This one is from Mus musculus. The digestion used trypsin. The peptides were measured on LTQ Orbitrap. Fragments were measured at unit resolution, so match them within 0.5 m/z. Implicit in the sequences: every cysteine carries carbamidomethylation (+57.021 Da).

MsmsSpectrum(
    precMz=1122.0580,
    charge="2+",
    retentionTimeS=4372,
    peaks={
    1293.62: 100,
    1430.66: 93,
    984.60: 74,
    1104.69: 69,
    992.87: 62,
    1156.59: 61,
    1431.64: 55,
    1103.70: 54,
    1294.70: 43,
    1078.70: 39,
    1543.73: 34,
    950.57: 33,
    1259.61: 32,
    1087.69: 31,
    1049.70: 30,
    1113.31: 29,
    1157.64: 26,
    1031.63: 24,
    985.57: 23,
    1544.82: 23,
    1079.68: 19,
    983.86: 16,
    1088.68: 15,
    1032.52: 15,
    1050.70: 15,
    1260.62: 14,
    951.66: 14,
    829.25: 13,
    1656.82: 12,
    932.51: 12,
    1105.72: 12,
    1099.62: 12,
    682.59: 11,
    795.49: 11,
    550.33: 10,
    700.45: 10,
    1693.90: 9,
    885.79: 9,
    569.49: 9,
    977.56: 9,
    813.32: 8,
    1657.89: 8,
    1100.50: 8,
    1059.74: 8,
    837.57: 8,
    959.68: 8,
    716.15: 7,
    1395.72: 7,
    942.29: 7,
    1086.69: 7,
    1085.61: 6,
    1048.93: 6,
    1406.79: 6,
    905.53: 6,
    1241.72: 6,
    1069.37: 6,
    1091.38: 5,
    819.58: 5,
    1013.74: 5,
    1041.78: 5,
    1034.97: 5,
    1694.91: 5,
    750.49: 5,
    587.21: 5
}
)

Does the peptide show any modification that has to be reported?
No reportable modification.

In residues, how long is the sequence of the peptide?
20 amino acid residues.

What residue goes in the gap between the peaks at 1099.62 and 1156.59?
The separation is 56.97, consistent with glycine (G) at residue mass 57.02.

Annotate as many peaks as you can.
550.33 -> y4, 750.49 -> y6 +AE, 837.57 -> y7 +S, 984.60 -> y8 +F, 1099.62 -> y9 +D, 1156.59 -> y10 +G, 1293.62 -> y11 +H, 1430.66 -> y12 +H, 716.15 -> y12(2+), 1543.73 -> y13 +L, 1656.82 -> y14 +L, 829.25 -> y14(2+), 885.79 -> y15(2+) +L, 942.29 -> y16(2+) +L, 992.87 -> y17(2+) +T, 1078.70 -> y19(2+) +GD, 587.21 -> b6, 700.45 -> b7 +L, 950.57 -> b9 +LH, 1087.69 -> b10 +H, 1259.61 -> b12 +GD, 1406.79 -> b13 +F, 1693.90 -> b16 +SAE, 819.58 -> y7-H2O, 795.49 -> b8-H2O, 932.51 -> b9-H2O, 1241.72 -> b12-H2O, 1113.31 -> precursor-H2O(2+), 951.66 -> b9 iso1, 985.57 -> y8 iso1, 1088.68 -> b10 iso1, 1100.50 -> y9 iso1, 1157.64 -> y10 iso1, 1260.62 -> b12 iso1, 1294.70 -> y11 iso1, 1431.64 -> y12 iso1, 1544.82 -> y13 iso1, 1657.89 -> y14 iso1, 1694.91 -> b16 iso1

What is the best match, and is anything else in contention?
SGDTLLLLHHGDFSAEEVFR (0.99)

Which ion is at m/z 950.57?
Ion: b9. m/z: 950.57. Corresponds to the first 9 residues (SGDTLLLLH), charge 1+.

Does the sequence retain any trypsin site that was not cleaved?
Missed sites: 0.

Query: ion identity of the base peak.
m/z 1293.62 is due to y11, that is, the last 11 residues (HGDFSAEEVFR), charge 1+.